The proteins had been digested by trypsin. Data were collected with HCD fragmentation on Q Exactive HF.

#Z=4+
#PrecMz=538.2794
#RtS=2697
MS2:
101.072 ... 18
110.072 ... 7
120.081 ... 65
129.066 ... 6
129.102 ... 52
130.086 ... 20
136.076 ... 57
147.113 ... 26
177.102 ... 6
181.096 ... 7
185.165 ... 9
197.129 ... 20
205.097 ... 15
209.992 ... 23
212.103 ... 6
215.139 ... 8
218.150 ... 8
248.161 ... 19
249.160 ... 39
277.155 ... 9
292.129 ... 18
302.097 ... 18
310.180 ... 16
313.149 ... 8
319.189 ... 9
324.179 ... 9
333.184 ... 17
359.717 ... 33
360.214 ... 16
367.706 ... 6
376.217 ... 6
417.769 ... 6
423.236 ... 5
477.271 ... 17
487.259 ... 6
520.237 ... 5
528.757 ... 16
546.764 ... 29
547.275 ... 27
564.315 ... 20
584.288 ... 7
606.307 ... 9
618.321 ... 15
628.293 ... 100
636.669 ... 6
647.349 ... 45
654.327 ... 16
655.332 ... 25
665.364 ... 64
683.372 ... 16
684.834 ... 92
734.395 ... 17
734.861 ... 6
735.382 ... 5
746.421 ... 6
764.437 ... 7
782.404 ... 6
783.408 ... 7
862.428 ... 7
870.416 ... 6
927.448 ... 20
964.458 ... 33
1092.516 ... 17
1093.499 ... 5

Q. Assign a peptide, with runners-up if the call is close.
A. EIKPNTVIYQDDKETGATK - secure

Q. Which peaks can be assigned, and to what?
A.
101.072  Q immonium
129.066  int. GA
129.102  y1-H2O
130.086  y1-NH3
136.076  Y immonium
147.113  y1
212.103  int. PN
215.139  a2
248.161  y2
249.160  int. IY-CO
277.155  int. IY
292.129  int. YQ
313.149  int. PNT
333.184  b6-H2O²⁺
367.706  y7²⁺
376.217  y4
477.271  y5
520.237  int. IYQD
546.764  y10²⁺
564.315  b5-H2O
606.307  y6
628.293  y11²⁺
636.669  y17³⁺
665.364  b6-H2O
683.372  b6
684.834  y12²⁺
734.395  y7
764.437  b7-H2O
964.458  y9
1092.516  y10